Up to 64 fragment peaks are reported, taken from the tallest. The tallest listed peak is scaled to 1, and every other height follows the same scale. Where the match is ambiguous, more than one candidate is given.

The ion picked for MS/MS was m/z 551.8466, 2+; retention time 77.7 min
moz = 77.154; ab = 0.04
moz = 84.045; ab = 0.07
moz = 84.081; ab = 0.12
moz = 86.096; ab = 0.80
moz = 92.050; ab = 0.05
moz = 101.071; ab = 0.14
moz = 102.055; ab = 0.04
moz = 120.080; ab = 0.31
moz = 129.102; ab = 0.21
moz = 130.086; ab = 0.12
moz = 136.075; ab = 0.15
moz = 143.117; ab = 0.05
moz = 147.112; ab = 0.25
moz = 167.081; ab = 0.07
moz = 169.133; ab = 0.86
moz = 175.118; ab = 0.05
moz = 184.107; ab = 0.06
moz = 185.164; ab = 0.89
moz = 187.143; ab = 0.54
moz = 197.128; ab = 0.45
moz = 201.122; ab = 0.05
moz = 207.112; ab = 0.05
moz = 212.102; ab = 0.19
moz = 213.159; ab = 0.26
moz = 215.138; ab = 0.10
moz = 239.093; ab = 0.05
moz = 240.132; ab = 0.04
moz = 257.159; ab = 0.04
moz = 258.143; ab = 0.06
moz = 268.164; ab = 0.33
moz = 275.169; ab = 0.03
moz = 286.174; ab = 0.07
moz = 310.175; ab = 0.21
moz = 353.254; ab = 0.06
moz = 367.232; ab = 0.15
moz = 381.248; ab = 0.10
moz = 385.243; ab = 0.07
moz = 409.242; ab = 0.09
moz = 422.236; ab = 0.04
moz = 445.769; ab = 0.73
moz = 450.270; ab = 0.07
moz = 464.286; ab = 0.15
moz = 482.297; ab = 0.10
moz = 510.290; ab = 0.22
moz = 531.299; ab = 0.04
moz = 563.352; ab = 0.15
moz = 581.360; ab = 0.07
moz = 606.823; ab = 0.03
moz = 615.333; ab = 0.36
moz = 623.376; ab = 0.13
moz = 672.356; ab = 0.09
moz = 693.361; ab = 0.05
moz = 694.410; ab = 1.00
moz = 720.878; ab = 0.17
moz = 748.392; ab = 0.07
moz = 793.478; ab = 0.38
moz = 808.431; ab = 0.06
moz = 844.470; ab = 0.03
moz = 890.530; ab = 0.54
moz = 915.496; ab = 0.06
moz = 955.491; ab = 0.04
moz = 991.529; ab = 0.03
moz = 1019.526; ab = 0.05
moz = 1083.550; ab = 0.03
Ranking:
1. VLPVAITVYK (confidence 0.99)
Matched intensity: 74%
Bonds covered: 8 of 9
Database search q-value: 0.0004
Neutral mass: 1101.679 Da
Residues the ladder does not order: V1-L2
Labelled peaks: 147.11 (y1); 310.18 (y2); 409.24 (y3); 510.29 (y4); 623.38 (y5); 694.41 (y6); 793.48 (y7); 890.53 (y8); 445.77 (y8++); 213.16 (b2); 129.10 (y1-H2O); 130.09 (y1-NH3); 185.16 (a2); 169.13 (internal-PV-CO); 187.14 (internal-IT-CO); 197.13 (internal-PV); 201.12 (internal-TV); 215.14 (internal-IT); 268.16 (internal-PVA); 286.17 (internal-AIT); 381.25 (internal-LPVA); 385.24 (internal-VAIT); 482.30 (internal-PVAIT); 581.36 (internal-PVAITV); 84.08 (immonium K-NH3); 86.10 (immonium L/I); 136.08 (immonium Y)

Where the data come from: Digestion of the proteins employed trypsin. The peptide ions were fragmented by HCD; the mass spectrometer was Q Exactive.